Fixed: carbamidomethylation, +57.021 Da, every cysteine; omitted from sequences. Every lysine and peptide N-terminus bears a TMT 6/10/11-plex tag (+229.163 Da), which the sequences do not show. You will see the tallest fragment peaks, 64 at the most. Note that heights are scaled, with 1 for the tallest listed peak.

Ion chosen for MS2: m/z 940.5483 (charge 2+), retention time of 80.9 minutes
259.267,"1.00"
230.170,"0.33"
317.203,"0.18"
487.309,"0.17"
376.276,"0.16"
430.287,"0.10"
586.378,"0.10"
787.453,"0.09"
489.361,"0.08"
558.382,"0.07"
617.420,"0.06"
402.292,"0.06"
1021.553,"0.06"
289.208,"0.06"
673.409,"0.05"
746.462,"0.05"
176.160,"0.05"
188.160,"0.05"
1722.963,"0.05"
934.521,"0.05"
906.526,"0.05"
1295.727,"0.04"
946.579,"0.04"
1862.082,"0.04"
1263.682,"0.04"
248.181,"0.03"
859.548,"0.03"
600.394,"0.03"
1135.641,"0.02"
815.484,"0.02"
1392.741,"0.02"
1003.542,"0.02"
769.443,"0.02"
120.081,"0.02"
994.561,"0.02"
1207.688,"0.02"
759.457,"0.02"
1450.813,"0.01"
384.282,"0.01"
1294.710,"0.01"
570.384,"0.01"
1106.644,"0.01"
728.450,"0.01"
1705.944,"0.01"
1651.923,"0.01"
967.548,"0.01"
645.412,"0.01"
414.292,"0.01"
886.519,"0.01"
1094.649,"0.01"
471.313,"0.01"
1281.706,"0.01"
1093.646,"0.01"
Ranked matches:
* SIGVSNFSLEQLK, probability 99%
Modifications: only the fixed ones; Molecular formula: C79[13C]8H144N18[15N]2O25; Theoretical neutral mass: 1879.0821 Da; Matched intensity: 58%; Backbone bonds with an ion: 12 of 12; Protein: Aldo-keto reductase IolS (iolS, P46336); Organism: Bacillus subtilis; Order not fixed by the main ion series: none
Labelled peaks: 120.081 imm F, 230.170 cleaved tag, 289.208 a1+, 317.203 b1+, 376.276 y1+, 402.292 a2+, 430.287 b2+, 487.309 b3+, 489.361 y2+, 558.382 a4+, 586.378 b4+, 600.394 y3-NH3+, 617.420 y3+, 645.412 a5+, 673.409 b5+, 728.450 y4-H2O+, 746.462 y4+, 759.457 a6+, 769.443 b6-H2O+, 787.453 b6+, 859.548 y5+, 906.526 a7+, 934.521 b7+, 946.579 y6+, 1003.542 b8-H2O+, 1021.553 b8+, 1093.646 y7+, 1094.649 y7+ iso1, 1207.688 y8+, 1263.682 b10+, 1450.813 y11+

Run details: The biological material was derived from Bacillus subtilis PY79. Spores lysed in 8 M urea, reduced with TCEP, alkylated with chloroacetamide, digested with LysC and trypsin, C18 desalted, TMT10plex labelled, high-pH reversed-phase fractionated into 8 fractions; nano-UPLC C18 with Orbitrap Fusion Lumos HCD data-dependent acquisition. Experimental condition: strain: PY79; material: mature spores; extract: high pH reversed-phase peptide fraction; fraction: 6. Proteolysis was carried out with trypsin.